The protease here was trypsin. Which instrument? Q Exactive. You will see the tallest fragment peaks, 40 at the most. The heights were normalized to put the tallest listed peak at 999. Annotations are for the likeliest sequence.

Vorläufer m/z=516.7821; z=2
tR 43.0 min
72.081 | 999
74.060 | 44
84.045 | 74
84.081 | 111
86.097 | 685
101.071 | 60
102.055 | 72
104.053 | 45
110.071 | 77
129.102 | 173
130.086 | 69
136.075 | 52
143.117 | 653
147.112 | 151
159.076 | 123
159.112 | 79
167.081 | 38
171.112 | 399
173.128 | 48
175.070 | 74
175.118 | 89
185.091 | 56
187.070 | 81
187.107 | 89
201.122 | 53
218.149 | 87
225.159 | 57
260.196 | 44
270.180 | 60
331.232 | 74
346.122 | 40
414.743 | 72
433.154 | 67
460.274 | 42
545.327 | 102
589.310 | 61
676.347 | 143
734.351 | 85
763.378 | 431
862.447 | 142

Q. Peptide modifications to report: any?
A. No, there is none to report.

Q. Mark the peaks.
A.
| m/z | ion |
|---|---|
| 147.112 | y_1+ +K |
| 218.149 | y_2+ +A |
| 331.232 | y_3+ +L |
| 460.274 | y_4+ +E |
| 589.310 | y_5+ +E |
| 676.347 | y_6+ +S |
| 763.378 | y_7+ +S |
| 862.447 | y_8+ +V |
| 171.112 | b_2+ +GL |
| 270.180 | b_3+ +V |
| 129.102 | y_1-H2O+ |
| 130.086 | y_1-NH3+ |
| 201.122 | y_2-NH3+ |
| 143.117 | a_2+ |
| 159.112 | internal VS-CO |
| 175.070 | internal SS |
| 187.107 | internal VS |
| 346.122 | internal SEE |
| 433.154 | internal SSEE |
| 72.081 | immonium V |
| 84.045 | immonium E-H2O |
| 84.081 | immonium K-NH3 |
| 86.097 | immonium L/I |
| 102.055 | immonium E |

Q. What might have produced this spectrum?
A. GLVSSEELAK
ID confidence: confident

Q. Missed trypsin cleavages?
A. Missed cleavages: none.